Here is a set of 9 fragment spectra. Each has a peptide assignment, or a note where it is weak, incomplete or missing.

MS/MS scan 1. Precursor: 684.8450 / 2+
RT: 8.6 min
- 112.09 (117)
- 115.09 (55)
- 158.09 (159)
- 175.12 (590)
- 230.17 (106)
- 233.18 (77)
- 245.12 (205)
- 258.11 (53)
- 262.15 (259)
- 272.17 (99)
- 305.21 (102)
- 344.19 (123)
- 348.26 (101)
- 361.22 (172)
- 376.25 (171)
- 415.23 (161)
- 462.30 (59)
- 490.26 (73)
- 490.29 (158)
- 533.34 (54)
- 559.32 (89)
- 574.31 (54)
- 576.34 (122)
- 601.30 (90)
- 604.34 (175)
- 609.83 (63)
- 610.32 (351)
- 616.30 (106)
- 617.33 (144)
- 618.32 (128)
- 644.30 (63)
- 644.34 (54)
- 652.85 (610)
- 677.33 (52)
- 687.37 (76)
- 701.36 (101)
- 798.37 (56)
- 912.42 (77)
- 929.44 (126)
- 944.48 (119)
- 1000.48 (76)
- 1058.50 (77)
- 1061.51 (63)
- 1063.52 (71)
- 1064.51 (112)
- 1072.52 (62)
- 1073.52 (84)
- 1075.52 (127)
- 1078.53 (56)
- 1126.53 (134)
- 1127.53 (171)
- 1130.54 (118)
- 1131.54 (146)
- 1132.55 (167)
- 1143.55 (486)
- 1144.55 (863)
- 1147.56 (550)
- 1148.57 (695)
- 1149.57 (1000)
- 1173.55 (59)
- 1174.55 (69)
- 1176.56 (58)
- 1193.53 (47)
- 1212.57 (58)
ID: [TMTpro]-ANNM[Oxidation]QEVSR (0.99)
Chemical formula: C48[13C]7H94N16[15N]2O20S; Calculated monoisotopic mass: 1367.6788 Da; Error: -2.5 ppm
Annotated peaks: immonium R-NH3 (112.09), y1-NH3 (158.09), y1 (175.12), y2-NH3 (245.12), y2 (262.15), whole tag (305.21), y3-NH3 (344.19), a1 (348.26), y3 (361.22), b1 (376.25), a2 (462.30), y4 (490.26), b2 (490.29), a3 (576.34), y5-NH3 (601.30), b3 (604.34), y5 (618.32), p-CH4SO²⁺ (652.85), b4-CH4SO (687.37), y6-CH4SO (701.36), y8-CH4SO (929.44), b6-CH4SO (944.48), b8-H2O (1176.56)

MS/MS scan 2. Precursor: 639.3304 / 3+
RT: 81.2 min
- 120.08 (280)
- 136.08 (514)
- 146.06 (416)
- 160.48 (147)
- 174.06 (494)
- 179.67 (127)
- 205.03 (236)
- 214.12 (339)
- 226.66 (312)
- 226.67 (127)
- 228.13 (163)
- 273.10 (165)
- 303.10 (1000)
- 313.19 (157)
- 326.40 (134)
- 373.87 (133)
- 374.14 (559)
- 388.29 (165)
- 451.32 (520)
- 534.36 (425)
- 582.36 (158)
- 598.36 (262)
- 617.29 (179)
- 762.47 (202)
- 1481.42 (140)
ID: [Acetyl]-MEAVVNLYQEVM[Oxidation]K[TMTpro] (0.90)
Chemical formula: C78[13C]7H139N17[15N]2O26S2; Calculated monoisotopic mass: 1914.9756 Da; Error: -3.2 ppm
Annotated peaks: immonium Y (136.08), a1 (146.06), b1 (174.06), internal VN (214.12), internal NL (228.13), b2 (303.10), internal VVN (313.19), b3 (374.14), y1 (451.32), y2-CH4SO (534.36), y2 (598.36), y4-CH4SO (762.47)

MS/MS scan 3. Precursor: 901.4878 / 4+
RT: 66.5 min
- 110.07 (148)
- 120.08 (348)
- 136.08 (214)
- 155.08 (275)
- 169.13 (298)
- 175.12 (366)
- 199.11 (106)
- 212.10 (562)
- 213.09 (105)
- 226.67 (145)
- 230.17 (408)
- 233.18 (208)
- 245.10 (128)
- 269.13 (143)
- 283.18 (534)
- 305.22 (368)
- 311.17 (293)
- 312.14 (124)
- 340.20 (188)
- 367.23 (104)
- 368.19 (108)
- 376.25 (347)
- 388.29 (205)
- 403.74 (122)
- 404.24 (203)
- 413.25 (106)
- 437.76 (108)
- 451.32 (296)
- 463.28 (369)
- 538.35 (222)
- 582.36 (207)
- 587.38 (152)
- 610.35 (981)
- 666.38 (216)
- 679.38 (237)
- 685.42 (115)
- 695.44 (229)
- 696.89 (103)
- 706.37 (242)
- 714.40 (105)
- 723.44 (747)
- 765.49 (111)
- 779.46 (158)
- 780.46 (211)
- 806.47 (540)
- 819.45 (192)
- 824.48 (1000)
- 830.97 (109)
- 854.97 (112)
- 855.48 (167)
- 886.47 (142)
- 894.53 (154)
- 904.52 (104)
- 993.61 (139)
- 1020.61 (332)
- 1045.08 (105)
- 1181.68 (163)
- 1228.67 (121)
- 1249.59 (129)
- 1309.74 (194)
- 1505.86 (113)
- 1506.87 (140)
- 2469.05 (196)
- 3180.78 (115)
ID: [TMTpro]-ASFITPVPGGVGPM[Oxidation]TVAM[Oxidation]LMQSTVESAK[TMTpro]R (0.45) / [TMTpro]-ASFITPVPGGVGPM[Oxidation]TVAMLM[Oxidation]QSTVESAK[TMTpro]R (0.40)
The peaks do not settle the modification site.
Annotated peaks (first sequence): immonium F (120.08), internal PG (155.08), y1 (175.12), internal TP (199.11), internal PGG (212.10), internal PM[Oxidation] (245.10), whole tag (305.22), internal VPGG (311.17), internal PGGVG (368.19), b1 (376.25), b2 (463.28), a3 (582.36), b3 (610.35), a4 (695.44), b4 (723.44), y4 (765.49), b5-H2O (806.47), b5 (824.48), y13²⁺ (886.47), y5 (894.53), y6 (993.61), b7 (1020.61), y8 (1181.68), y9 (1309.74)

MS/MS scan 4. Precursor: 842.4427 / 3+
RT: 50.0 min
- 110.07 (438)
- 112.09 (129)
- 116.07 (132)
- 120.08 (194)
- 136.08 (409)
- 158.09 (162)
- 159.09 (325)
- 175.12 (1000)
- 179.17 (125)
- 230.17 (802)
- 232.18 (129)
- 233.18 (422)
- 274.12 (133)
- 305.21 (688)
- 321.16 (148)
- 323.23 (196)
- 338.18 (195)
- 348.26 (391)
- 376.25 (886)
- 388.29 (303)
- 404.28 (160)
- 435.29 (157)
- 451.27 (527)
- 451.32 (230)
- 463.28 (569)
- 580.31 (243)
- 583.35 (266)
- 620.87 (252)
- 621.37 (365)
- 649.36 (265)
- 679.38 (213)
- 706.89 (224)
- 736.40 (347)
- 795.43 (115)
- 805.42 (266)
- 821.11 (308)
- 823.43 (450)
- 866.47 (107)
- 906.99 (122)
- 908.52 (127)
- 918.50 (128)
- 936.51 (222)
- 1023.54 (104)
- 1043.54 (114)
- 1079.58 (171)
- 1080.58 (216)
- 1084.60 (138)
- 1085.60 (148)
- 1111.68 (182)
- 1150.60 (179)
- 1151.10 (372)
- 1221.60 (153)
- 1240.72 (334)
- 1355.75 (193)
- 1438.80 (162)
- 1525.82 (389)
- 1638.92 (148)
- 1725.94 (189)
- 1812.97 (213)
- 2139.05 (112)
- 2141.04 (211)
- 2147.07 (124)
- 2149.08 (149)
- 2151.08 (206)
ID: [TMTpro]-ASWSSLSM[Oxidation]DEK[TMTpro]VELYR (0.99)
Chemical formula: C99[13C]14H179N23[15N]4O35S; Calculated monoisotopic mass: 2524.3129 Da; Error: -2.6 ppm
Annotated peaks: immonium R-NH3 (112.09), immonium Y (136.08), y1-NH3 (158.09), immonium W (159.09), y1 (175.12), internal SW (274.12), whole tag (305.21), y2-NH3 (321.16), y2 (338.18), a1 (348.26), b1 (376.25), a2 (435.29), y3 (451.27), b2 (463.28), y4 (580.31), y7²⁺ (620.87), a3 (621.37), b3 (649.36), y5 (679.38), b4 (736.40), a5 (795.43), b5-H2O (805.42), p-CH4SO³⁺ (821.11), b5 (823.43), a6 (908.52), b6-H2O (918.50), b6 (936.51), b7 (1023.54), y6 (1111.68), b9-CH4SO (1221.60), y7 (1240.72), y8 (1355.75), y10-CH4SO (1525.82), y12-CH4SO (1725.94), y13-CH4SO (1812.97)

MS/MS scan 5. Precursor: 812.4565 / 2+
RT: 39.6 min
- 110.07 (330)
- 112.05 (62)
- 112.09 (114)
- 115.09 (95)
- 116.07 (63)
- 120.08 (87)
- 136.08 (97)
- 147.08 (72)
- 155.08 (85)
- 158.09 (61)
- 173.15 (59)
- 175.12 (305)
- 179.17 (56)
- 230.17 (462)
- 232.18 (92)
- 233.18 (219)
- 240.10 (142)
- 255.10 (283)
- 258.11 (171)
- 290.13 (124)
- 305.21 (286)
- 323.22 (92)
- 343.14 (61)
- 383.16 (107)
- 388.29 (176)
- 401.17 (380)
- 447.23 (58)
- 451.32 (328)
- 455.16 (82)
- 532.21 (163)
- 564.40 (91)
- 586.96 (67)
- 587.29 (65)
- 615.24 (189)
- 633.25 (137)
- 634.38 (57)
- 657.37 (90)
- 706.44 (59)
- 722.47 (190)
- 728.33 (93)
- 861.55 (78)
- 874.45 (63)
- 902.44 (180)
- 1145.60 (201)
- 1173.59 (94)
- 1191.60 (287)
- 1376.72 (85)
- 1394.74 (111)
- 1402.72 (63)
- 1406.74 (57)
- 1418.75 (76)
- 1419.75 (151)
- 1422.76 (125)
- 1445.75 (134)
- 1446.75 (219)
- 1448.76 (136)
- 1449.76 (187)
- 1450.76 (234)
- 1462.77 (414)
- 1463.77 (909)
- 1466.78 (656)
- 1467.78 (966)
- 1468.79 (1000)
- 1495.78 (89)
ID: [Acetyl]-TEQMTLRGTLK[TMTpro] (0.99)
Chemical formula: C63[13C]7H123N17[15N]2O22S; Calculated monoisotopic mass: 1622.8986 Da; Error: -0.1 ppm
Annotated peaks: immonium R-NH3 (112.09), a1 (116.07), b2-H2O (255.10), whole tag (305.21), b3-H2O (383.16), b3 (401.17), y1 (451.32), b4 (532.21), y2 (564.40), b5-H2O (615.24), b5 (633.25), y4 (722.47), b6-H2O (728.33), y5-NH3 (861.55), a7 (874.45), b7 (902.44), a10 (1145.60), b10 (1173.59)

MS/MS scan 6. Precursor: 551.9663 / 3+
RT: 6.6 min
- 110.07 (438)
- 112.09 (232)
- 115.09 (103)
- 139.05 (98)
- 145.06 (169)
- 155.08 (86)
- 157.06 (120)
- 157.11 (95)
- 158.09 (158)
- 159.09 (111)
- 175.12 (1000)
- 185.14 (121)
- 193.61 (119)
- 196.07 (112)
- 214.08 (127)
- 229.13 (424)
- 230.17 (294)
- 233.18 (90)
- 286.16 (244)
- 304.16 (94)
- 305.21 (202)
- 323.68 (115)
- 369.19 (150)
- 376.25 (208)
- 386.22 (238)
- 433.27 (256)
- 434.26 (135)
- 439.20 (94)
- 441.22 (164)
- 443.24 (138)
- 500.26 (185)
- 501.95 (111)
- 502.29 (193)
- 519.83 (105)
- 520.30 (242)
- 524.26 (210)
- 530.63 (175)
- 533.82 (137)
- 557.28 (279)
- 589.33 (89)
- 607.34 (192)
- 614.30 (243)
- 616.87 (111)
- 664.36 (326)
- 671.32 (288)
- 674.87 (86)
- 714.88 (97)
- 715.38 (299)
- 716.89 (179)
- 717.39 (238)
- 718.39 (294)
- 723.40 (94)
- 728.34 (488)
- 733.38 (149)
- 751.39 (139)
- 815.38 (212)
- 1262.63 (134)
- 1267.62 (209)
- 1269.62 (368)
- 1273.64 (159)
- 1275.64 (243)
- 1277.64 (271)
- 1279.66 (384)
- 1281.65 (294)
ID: [TMTpro]-EAK[TMTpro]EM[Oxidation]HER (0.99)
Chemical formula: C57[13C]14H118N16[15N]4O22S; Calculated monoisotopic mass: 1652.8801 Da; Error: -1.9 ppm
Annotated peaks: immonium H (110.07), immonium R-NH3 (112.09), y1-H2O (157.11), y1-NH3 (158.09), y1 (175.12), y2 (304.16), whole tag (305.21), b1 (434.26), y3 (441.22), y4-CH4SO (524.26), p-CH4SO³⁺ (530.63), b4²⁺ (533.82), b5²⁺ (607.34)

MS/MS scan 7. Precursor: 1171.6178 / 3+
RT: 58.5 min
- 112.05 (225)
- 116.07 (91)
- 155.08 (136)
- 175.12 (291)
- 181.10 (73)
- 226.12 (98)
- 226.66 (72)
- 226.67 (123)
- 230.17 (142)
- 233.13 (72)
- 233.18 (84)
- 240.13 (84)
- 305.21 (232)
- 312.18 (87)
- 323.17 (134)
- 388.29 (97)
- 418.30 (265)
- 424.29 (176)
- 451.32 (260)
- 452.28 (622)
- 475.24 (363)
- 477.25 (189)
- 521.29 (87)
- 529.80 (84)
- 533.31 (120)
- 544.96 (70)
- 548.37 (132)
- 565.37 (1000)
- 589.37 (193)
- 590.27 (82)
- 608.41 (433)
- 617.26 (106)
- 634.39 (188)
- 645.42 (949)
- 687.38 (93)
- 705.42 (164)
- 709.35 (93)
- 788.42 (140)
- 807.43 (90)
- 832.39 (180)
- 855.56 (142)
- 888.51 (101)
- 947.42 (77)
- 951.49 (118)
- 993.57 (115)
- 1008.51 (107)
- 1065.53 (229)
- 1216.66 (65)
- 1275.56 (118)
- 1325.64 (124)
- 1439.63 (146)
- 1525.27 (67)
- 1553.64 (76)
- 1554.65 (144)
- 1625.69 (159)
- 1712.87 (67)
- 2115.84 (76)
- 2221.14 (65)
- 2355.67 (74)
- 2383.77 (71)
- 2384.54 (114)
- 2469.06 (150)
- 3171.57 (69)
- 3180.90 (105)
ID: [TMTpro]-GPQSNYGGPYPAAPTFGSQPGPPQPLPPK[TMTpro] (0.90)
Chemical formula: C150[13C]14H244N36[15N]4O45; Calculated monoisotopic mass: 3511.8385 Da; Error: -2.0 ppm
Annotated peaks: internal PAA (240.13), whole tag (305.21), internal PPQ (323.17), y1 (451.32), internal PGPPQ (477.25), internal PPQPL (533.31), y2 (548.37), y8²⁺ (589.37), y3 (645.42), b5 (788.42), y5 (855.56), b6 (951.49), b7 (1008.51), b8 (1065.53), b10 (1325.64)

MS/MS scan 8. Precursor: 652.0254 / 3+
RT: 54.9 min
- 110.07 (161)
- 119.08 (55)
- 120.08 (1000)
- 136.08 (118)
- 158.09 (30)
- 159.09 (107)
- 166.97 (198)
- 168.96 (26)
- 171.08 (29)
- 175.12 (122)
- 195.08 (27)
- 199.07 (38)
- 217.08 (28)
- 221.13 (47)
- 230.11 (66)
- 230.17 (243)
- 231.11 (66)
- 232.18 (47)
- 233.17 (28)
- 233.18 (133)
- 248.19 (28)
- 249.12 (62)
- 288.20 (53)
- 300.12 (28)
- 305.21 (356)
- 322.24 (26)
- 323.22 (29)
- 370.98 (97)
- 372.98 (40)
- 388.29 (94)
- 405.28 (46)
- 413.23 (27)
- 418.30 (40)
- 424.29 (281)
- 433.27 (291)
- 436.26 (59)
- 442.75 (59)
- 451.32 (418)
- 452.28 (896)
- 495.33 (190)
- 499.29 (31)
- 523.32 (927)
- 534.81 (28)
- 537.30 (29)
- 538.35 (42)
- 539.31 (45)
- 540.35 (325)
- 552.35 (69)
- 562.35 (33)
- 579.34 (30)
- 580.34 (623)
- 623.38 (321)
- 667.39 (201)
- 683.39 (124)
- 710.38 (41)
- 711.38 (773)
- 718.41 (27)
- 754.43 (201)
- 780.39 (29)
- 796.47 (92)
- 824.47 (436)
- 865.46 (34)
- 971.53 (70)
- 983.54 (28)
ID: [TMTpro]-QFMIFTQSSEK[TMTpro] (0.99)
Chemical formula: C76[13C]14H142N16[15N]4O25S; Calculated monoisotopic mass: 1953.0527 Da; Error: +0.9 ppm
Annotated peaks: immonium F (120.08), internal SE-H2O (199.07), internal SE (217.08), internal FT-CO (221.13), internal TQ (230.11), internal FT-H2O (231.11), internal FT (249.12), whole tag (305.21), a1 (405.28), b1 (433.27), y1 (451.32), a2 (552.35), y2-H2O (562.35), b2 (580.34), y3 (667.39), a3 (683.39), b3 (711.38), y4 (754.43), a4 (796.47), b4 (824.47), y5-NH3 (865.46), b5 (971.53), y6 (983.54)

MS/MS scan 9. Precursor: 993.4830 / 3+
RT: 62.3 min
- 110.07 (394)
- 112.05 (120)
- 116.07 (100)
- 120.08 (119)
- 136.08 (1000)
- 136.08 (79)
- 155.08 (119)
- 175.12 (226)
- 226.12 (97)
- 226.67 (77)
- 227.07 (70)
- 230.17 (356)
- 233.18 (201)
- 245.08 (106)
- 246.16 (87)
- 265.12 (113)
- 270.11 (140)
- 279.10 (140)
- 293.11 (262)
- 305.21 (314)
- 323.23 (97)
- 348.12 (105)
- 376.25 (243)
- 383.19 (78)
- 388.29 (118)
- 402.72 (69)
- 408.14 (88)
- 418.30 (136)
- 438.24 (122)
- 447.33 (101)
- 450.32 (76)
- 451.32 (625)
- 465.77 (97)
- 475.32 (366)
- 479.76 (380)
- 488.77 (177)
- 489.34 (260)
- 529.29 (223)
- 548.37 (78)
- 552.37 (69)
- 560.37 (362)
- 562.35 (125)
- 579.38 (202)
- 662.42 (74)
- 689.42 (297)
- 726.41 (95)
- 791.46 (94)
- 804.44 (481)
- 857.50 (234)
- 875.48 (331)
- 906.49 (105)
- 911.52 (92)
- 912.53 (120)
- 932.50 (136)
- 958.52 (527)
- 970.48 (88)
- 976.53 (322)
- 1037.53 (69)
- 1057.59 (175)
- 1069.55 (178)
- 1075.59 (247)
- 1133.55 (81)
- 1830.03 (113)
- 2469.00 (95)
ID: [TMTpro]-ALAEDATVYEYDSIYDEM[Oxidation]QK[TMTpro] (0.99)
Chemical formula: C119[13C]14H202N24[15N]4O46S; Calculated monoisotopic mass: 2977.4400 Da; Error: -4.3 ppm
Annotated peaks: immonium Y (136.08), internal ED-H2O (227.07), internal ED (245.08), internal YE-CO (265.12), internal YD (279.10), internal YE (293.11), whole tag (305.21), b1 (376.25), internal EYD (408.14), y1 (451.32), b2 (489.34), b3 (560.37), y2-NH3 (562.35), y2 (579.38), y3-CH4SO (662.42), b4 (689.42), y3 (726.41), y4-CH4SO (791.46), b5 (804.44), b6 (875.48), y5-CH4SO (906.49), b7-H2O (958.52), y5 (970.48), b7 (976.53), b8-H2O (1057.59), y6-CH4SO (1069.55), b8 (1075.59), y6 (1133.55)

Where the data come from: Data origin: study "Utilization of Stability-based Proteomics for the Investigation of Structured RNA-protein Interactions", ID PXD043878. The sample originates from Homo sapiens. Recorded for this sample: strain: LNCaP; material: nuclear lysate. Protein cleavage by trypsin. Acquisition details: instrument Orbitrap Exploris 480, fragmentation HCD.